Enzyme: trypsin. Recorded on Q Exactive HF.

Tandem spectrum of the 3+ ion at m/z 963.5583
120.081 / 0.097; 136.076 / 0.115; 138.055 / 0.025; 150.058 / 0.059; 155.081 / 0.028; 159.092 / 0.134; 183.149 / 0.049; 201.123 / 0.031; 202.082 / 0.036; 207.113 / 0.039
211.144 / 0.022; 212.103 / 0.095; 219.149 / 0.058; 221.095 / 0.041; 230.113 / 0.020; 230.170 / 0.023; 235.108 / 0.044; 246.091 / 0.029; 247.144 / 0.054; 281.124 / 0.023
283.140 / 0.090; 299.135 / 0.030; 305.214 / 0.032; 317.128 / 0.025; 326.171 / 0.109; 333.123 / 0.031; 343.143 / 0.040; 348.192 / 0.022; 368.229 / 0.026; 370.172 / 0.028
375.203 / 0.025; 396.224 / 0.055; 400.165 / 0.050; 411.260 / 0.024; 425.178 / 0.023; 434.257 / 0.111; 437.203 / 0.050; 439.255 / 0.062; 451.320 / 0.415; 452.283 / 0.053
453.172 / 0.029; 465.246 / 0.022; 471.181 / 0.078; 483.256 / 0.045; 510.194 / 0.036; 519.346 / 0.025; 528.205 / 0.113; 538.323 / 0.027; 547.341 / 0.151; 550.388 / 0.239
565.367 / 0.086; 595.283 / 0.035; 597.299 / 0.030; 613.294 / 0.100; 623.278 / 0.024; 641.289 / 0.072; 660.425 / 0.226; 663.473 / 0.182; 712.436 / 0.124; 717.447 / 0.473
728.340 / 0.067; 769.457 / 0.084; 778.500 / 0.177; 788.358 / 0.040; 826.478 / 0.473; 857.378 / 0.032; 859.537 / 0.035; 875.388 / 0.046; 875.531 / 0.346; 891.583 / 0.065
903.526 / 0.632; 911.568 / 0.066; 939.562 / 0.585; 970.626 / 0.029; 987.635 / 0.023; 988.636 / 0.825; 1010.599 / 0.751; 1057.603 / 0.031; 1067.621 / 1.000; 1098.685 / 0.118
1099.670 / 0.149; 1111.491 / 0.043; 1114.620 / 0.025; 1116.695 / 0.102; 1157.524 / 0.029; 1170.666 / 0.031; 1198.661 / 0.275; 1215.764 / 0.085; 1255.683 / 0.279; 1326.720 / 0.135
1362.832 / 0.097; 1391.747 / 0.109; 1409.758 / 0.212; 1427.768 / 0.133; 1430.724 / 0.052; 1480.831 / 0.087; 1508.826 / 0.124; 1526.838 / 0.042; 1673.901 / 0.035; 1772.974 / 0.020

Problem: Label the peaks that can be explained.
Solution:
  451.320 y1 +K(+304.21)
  550.388 y2 +V
  663.473 y3 +L
  778.500 y4 +D
  891.583 y5 +L
  988.636 y6 +P
  1116.695 y7 +Q
  1215.764 y8 +V
  1362.832 y9 +F
  452.283 b1 +(+304.21)-F
  565.367 b2 +L
  712.436 b3 +F
  769.457 b4 +G
  826.478 b5 +G
  939.562 b6 +L
  1010.599 b7 +A
  1067.621 b8 +G
  1198.661 b9 +M
  1255.683 b10 +G
  1326.720 b11 +A
  1427.768 b12 +T
  1526.838 b13 +V
  1673.901 b14 +F
  1772.974 b15 +V
  970.626 y6-H2O
  1098.685 y7-H2O
  1099.670 y7-NH3
  1409.758 b12-H2O
  1508.826 b13-H2O
  911.568 a6
  1170.666 a9
  183.149 internal PL-CO
  201.123 internal TV
  211.144 internal PL
  212.103 internal GAT-H2O
  219.149 internal VF-CO
  230.113 internal GAT
  246.091 internal GMG
  247.144 internal VF
  317.128 internal AGMG
  326.171 internal PLD
  348.192 internal TVF
  375.203 internal FVQ
  439.255 internal PLDL
  538.323 internal PLDLV
  120.081 F immonium
  305.214 tag ion

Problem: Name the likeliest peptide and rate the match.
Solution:
1. (+304.21)-FLFGGLAGMGATVFVQPLDLVK(+304.21) [secure]

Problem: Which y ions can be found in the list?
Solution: y1, y2, y3, y4, y5, y6, y7, y8 and y9.

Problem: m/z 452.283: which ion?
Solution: The peak at m/z 452.283 is assigned to b1, which represents the first residue (F), charge 1+.